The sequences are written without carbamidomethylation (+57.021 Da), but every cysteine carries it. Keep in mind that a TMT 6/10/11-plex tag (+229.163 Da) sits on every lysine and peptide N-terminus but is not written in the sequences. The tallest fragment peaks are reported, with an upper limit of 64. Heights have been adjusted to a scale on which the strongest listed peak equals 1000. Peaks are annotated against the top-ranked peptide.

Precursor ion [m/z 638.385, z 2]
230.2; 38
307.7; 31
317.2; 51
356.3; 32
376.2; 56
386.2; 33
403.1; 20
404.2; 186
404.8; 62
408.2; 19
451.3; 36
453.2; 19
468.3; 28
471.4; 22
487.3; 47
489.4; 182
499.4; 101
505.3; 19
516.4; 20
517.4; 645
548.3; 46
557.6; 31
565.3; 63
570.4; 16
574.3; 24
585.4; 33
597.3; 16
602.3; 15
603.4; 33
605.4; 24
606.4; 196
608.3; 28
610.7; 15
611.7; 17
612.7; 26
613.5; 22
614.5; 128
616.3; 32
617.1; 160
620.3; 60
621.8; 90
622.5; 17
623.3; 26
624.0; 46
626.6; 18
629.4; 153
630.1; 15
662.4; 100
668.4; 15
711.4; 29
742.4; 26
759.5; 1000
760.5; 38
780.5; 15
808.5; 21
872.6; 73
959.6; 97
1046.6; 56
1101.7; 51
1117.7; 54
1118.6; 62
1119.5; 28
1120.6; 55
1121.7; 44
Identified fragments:
468.3  y4
565.3  y5
662.4  y6
759.5  y7
872.6  y8
959.6  y9
317.2  b1
404.2  b2
517.4  b3
614.5  b4
711.4  b5
808.5  b6
1101.7  b9
451.3  y4-NH3
548.3  y5-NH3
742.4  y7-NH3
386.2  b2-H2O
499.4  b3-H2O
376.2  a2
489.4  a3
629.4  precursor-H2O++
760.5  y7 iso1
Ranking:
#1 SSLPPPPPVR [0.99]
Intensity explained: 66%
Bond coverage: 7 of 9
Protein match: Amyloid beta A4 precursor protein-binding family B member 1-interacting protein (APBB1IP, Q7Z5R6)
Position in protein: 514-523
Organism: Homo sapiens
Precursor neutral mass: 1274.755 Da

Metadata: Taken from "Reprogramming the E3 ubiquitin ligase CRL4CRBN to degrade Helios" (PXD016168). Species sampled: Homo sapiens. Conditions of this sample: run type: fraction series; strain: Jurkat; material: cells; health: T-cell acute lymphoblastic leukemia cell line; time: 4 hours; tmt channels: vehicle (DMSO) x3, ALV1 1 µM, ALV2 1 µM; fraction: 7. The peptides come from proteins digested with trypsin. Instrument used: Orbitrap Fusion Lumos. Fragmentation used: CID. Fragments were measured at unit resolution, so match them within 0.5 m/z.